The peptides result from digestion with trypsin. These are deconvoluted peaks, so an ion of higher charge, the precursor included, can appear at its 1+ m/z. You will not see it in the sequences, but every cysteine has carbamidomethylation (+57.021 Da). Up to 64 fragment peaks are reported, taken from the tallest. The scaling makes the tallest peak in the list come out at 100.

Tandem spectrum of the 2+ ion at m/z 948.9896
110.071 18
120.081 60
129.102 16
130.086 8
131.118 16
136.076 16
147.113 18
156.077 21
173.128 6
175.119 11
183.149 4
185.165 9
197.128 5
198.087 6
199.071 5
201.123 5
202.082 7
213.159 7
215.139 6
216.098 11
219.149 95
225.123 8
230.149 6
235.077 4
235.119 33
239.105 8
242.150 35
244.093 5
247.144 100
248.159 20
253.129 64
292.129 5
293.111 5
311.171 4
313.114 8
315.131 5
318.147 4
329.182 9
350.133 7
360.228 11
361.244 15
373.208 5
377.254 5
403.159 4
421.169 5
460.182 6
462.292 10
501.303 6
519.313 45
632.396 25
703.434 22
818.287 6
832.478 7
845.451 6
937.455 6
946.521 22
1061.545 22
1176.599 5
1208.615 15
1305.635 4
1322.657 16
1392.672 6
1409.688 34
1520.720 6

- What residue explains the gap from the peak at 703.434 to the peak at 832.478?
  The residue mass of glutamate (E) is 129.043, which matches the gap of 129.044.

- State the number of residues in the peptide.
  The peptide has 17 residues.

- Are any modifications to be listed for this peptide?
  No reportable modification.

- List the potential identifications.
  FVIQSNFDNEALGTLTK - 99%

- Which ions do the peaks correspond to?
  [(147.113, "y1"), (248.159, "y2"), (361.244, "y3"), (462.292, "y4"), (519.313, "y5"), (632.396, "y6"), (703.434, "y7"), (832.478, "y8"), (946.521, "y9"), (1061.545, "y10"), (1208.615, "y11"), (1322.657, "y12"), (1409.688, "y13"), (247.144, "b2"), (360.228, "b3"), (129.102, "y1-H2O"), (130.086, "y1-NH3"), (230.149, "y2-H2O"), (501.303, "y5-H2O"), (1305.635, "y12-NH3"), (1392.672, "y13-NH3"), (1520.720, "y14-NH3"), (219.149, "a2"), (185.165, "internal VI-CO"), (197.128, "internal TL-H2O"), (198.087, "internal QS-H2O"), (202.082, "internal SN"), (213.159, "internal VI"), (215.139, "internal TL"), (216.098, "internal QS"), (242.150, "internal IQ"), (244.093, "internal NE"), (311.171, "internal IQS-H2O"), (315.131, "internal NEA"), (329.182, "internal IQS"), (373.208, "internal GTLT"), (120.081, "immonium F")]

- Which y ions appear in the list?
  y1, y2, y3, y4, y5, y6, y7, y8, y9, y10, y11, y12 and y13.